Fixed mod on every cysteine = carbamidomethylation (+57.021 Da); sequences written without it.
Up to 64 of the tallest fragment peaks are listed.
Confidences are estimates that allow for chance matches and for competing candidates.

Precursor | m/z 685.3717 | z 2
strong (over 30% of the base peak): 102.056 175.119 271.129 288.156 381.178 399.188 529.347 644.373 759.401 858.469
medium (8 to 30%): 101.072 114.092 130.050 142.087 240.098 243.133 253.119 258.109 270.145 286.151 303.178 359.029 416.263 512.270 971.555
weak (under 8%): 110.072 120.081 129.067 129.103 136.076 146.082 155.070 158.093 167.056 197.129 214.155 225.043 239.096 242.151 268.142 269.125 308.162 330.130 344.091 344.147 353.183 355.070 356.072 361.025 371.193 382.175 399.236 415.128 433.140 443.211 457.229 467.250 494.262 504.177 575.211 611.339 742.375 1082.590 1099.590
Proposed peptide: [Formyl]-LEQLVDDLIQR - fairly high, 85% or anything else - very low, 15%
Explained intensity: 79%; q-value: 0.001; From protein: Chaperone protein DnaK (dnaK, A0A0K2GDF1); Organism: Nitrospira moscoviensis; Residues whose order the peaks leave open: none
Annotated peaks:
175.119 y1
303.178 y2
416.263 y3
529.347 y4
644.373 y5
759.401 y6
858.469 y7
971.555 y8
142.087 b1
271.129 b2
399.188 b3
512.270 b4
611.339 b5
158.093 y1-NH3
286.151 y2-NH3
399.236 y3-NH3
742.375 y6-NH3
1082.590 y9-NH3
253.119 b2-H2O
381.178 b3-H2O
494.262 b4-H2O
114.092 a1
243.133 a2
371.193 a3
214.155 int QL-CO
240.098 int EQ-H2O
242.151 int QL
258.109 int EQ
330.130 int VDD
344.147 int DDL
443.211 int LVDD
457.229 int DDLI
101.072 immonium Q
102.056 immonium E

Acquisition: The sample was obtained from Nitrospira moscoviensis. The sample: strain: M-1; genome: NZ_CP011801.1; material: cells; medium: NOB mineral salts medium with nitrite; setting: membrane bioreactor, steady state; extract: membrane protein fraction (DDM solubilised). The sample was digested using trypsin. Spectra from Q Exactive.